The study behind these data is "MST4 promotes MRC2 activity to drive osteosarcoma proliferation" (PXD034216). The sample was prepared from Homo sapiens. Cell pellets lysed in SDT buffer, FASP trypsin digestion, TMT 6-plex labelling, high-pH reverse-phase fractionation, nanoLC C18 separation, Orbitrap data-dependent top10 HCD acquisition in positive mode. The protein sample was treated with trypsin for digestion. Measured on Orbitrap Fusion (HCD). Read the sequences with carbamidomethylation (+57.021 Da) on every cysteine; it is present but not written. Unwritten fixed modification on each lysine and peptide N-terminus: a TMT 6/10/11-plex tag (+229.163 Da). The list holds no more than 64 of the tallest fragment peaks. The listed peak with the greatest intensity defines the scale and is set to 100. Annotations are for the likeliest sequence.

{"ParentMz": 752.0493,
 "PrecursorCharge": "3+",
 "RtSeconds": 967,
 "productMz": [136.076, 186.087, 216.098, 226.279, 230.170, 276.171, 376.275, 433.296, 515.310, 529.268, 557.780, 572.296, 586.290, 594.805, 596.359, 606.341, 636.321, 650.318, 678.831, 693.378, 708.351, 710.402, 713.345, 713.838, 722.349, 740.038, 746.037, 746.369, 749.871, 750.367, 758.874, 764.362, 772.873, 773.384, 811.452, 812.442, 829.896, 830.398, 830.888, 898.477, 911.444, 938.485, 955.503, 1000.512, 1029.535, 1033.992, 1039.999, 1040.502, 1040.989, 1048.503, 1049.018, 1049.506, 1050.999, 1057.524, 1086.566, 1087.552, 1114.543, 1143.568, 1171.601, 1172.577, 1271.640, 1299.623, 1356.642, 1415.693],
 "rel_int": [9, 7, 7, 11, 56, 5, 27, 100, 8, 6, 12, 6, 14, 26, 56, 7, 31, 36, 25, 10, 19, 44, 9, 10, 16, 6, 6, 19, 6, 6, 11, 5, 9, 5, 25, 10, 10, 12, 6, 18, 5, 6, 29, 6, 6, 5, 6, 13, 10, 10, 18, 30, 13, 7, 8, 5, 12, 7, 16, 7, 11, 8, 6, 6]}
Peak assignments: 376.275 y_1, 433.296 y_2, 596.359 y_3, 710.402 y_4, 811.452 y_5, 898.477 y_6, 955.503 y_7, 713.345 y_14 2+, 1000.512 b_10, 1057.524 b_11, 529.268 b_11 2+, 1114.543 b_12, 557.780 b_12 2+, 586.290 b_13 2+, 1299.623 b_14, 650.318 b_14 2+, 1356.642 b_15, 678.831 b_15 2+, 722.349 b_16 2+, 772.873 b_17 2+, 829.896 b_18 2+, 693.378 y_4-NH3, 938.485 y_7-NH3, 1040.502 b_11-NH3, 713.838 b_16-NH3 2+, 764.362 b_17-NH3 2+, 1029.535 a_11, 1271.640 a_14, 746.037 precursor-H2O 3+, 746.369 precursor-NH3 3+, 186.087 int. GQ, 216.098 int. TN, 136.076 imm. Y, 230.170 intact tag, 830.398 b_18 2+ isotope
Proposed peptide: GNR[+14.0157]GSGGGGGGGGQGSTNYGK (fair, 75%) or anything else (speculative, 25%)